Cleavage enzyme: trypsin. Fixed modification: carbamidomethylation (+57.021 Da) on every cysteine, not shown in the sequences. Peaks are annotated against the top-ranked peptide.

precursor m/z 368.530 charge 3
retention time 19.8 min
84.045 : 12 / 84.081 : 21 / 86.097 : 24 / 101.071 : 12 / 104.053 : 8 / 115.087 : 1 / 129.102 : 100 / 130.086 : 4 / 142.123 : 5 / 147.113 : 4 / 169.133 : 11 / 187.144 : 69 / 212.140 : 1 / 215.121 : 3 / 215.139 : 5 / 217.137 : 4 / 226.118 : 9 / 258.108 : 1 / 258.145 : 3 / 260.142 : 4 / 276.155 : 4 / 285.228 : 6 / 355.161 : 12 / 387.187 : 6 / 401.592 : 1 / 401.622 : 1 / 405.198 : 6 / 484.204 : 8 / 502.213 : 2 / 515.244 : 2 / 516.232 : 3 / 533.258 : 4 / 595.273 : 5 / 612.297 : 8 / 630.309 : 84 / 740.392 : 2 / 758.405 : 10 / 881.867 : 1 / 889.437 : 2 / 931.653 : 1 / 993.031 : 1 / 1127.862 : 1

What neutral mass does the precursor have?
It comes to 1102.568 Da, via (m/z − 1.00728) × 3.

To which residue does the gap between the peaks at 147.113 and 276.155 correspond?
The gap equals 129.042 and corresponds to glutamate (E), which has a residue mass of 129.043.

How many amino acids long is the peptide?
It has 9 residues.

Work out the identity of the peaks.
84.045 = E-H2O immonium, 84.081 = K-NH3 immonium, 86.097 = L/I immonium, 101.071 = Q immonium, 104.053 = M immonium, 129.102 = y1-H2O, 130.086 = y1-NH3, 147.113 = y1, 187.144 = a2, 215.139 = b2, 226.118 = internal PQ, 258.108 = internal QE, 258.145 = y2-H2O, 260.142 = internal MK, 276.155 = y2, 355.161 = internal PQE, 387.187 = y3-H2O, 405.198 = y3, 484.204 = internal PQEE, 515.244 = y4-H2O, 516.232 = y4-NH3, 533.258 = y4, 612.297 = y5-H2O, 630.309 = y5, 740.392 = y6-H2O, 758.405 = y6, 889.437 = y7

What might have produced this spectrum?
TLMKPQEEK
Reliability: 99%

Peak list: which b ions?
b2.

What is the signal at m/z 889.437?
The ion y7 gives the peak at m/z 889.437; it corresponds to the last 7 residues (MKPQEEK), charge 1+.

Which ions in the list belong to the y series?
y1, y2, y3, y4, y5, y6 and y7.